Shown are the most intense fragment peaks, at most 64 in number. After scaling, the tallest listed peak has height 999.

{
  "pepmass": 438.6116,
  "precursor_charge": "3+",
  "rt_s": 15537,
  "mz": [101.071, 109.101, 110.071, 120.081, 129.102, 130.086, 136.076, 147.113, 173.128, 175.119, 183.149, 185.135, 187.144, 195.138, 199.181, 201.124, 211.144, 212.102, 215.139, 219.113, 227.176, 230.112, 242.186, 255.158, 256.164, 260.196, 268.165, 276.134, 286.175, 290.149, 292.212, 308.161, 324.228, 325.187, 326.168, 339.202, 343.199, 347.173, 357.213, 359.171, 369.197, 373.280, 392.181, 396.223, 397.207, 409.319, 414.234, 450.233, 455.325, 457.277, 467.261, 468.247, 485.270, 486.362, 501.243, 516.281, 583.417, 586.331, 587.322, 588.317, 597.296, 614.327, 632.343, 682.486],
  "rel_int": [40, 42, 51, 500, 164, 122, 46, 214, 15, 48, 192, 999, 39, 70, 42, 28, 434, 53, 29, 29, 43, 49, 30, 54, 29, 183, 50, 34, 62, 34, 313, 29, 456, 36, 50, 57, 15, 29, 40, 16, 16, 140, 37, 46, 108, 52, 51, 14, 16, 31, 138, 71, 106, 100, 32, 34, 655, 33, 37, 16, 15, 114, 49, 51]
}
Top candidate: QTLAAFVPLLLK (high, 99%)
Share of listed intensity explained: 73%; From protein: Condensin complex subunit 1 (NCAPD2, Q15021); Protein positions: 1009-1020; Species: Homo sapiens; Order not fixed by the main ion series: Q1-T2
Annotated peaks: {"y1 +K": 147.11, "y2 +L": 260.20, "y3 +L": 373.28, "y3(2+)": 187.14, "y4 +L": 486.36, "y5 +P": 583.42, "y5(2+)": 292.21, "y6 +V": 682.49, "b2 +QT": 230.11, "b3 +L": 343.20, "b4 +A": 414.23, "b5 +A": 485.27, "b6 +F": 632.34, "y1-18": 129.10, "y1-17": 130.09, "y2-18": 242.19, "b2-18": 212.10, "b3-18": 325.19, "b3-17": 326.17, "b4-18": 396.22, "b4-17": 397.21, "b5-18": 467.26, "b5-17": 468.25, "b6-18": 614.33, "a1": 101.07, "a5": 457.28, "internal PL-28": 183.15, "internal LL-28": 199.18, "internal PL": 211.14, "internal TL": 215.14, "internal AF": 219.11, "internal LL": 227.18, "internal LAA": 256.16, "internal TLA-18": 268.17, "internal TLA": 286.18, "internal AAF": 290.15, "internal PLL": 324.23, "internal TLAA": 357.21, "F immonium": 120.08}

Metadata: The sample was prepared from Homo sapiens. Recorded for this sample: material: cell line; strain: TYKNUCP. Proteolytic enzyme: trypsin. The method of fragmentation was HCD.